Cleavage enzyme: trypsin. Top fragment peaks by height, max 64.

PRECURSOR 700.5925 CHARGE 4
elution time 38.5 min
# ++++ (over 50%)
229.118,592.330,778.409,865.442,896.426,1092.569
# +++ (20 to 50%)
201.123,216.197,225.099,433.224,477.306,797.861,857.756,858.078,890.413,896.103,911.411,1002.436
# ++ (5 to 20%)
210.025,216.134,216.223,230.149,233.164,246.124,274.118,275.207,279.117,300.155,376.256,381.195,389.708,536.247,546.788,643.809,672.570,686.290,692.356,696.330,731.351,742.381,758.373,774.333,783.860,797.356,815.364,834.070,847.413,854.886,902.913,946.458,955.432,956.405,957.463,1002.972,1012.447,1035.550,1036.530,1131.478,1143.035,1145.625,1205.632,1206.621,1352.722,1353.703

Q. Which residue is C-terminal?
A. Residue: lysine (K).

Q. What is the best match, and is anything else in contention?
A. IDASKNEEDEGKMFIGGLSWDTTKK
Confidence: near certain

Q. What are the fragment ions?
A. a2 = 201.123 | int(SK) = 216.134 | b2 = 229.118 | y4-H2O 2+ = 230.149 | int(SW-CO) = 246.124 | int(SW) = 274.118 | y2 = 275.207 | int(MF) = 279.117 | b3 = 300.155 | y3 = 376.256 | y6-NH3 2+ = 381.195 | y6 2+ = 389.708 | y7 2+ = 433.224 | y4 = 477.306 | y10 2+ = 546.788 | y5 = 592.330 | precursor-NH3 4+ = 696.330 | y13 2+ = 742.381 | b7 = 758.373 | y6 = 778.409 | b14 2+ = 797.861 | y22 3+ = 834.070 | y23 3+ = 857.756 | y7 = 865.442 | y24 3+ = 896.103 | b17-NH3 2+ = 902.913 | b17 2+ = 911.411 | b9 = 1002.436 | b19-NH3 2+ = 1002.972 | y9 = 1035.550 | y10 = 1092.569 | b10 = 1131.478 | y20 2+ = 1143.035 | y12 = 1352.722

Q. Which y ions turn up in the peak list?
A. y2, y3, y4, y5, y6, y7, y9, y10, y12, y13, y20, y22, y23 and y24.

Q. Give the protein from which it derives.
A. Isoform 2 of Heterogeneous nuclear ribonucleoprotein D0 (HNRNPD, Q14103-2), residues 68 to 92.

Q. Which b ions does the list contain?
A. b2, b3, b7, b9, b10, b14 and b17.

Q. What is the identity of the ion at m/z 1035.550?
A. The signal at m/z 1035.550 is annotated y9: the last 9 residues (GLSWDTTKK), charge 1+.